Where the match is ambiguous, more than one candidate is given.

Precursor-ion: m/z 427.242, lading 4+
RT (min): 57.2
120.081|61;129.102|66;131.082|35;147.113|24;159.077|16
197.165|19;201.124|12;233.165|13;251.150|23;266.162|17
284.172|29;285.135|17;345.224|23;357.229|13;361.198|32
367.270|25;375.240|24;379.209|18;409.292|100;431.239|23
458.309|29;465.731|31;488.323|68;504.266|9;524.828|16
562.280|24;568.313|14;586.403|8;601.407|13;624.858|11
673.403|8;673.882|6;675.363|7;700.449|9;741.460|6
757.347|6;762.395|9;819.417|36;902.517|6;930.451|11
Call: KFVLLSAQGSLMFHK - secure, 99%
PTMs: none | Calculated mass: 1704.9385 Da | Bonds covered: 10 of 14 | Precursor neutral mass: 1704.939 Da | Residues whose order the peaks leave open: K1-V3, S6-Q8
Identified fragments:
* 147.11 = y1 +K
* 284.17 = y2 +H
* 431.24 = y3 +F
* 562.28 = y4 +M
* 675.36 = y5 +L
* 762.40 = y6 +S
* 819.42 = y7 +G
* 375.24 = b3 +KFV
* 488.32 = b4 +L
* 601.41 = b5 +L
* 129.10 = y1-H2O
* 266.16 = y2-H2O
* 930.45 = y8-NH3
* 465.73 = y8-NH3^2
* 357.23 = b3-H2O
* 741.46 = b7-H2O
* 131.08 = SA-CO internal
* 159.08 = SA internal
* 201.12 = LS internal
* 285.14 = FH internal
* 120.08 = immonium F
Probably co-isolated: HLQLAIRNDEELNKLLGR, 5+, precursor 427.24. Ions: b2 251.15, y3 345.22, b3 379.21, y4 458.31, y5 586.40, y6 700.45

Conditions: Sample organism: Mus musculus. Digested with trypsin. The mass spectrometer used was Q Exactive HF-X, with HCD as the fragmentation method.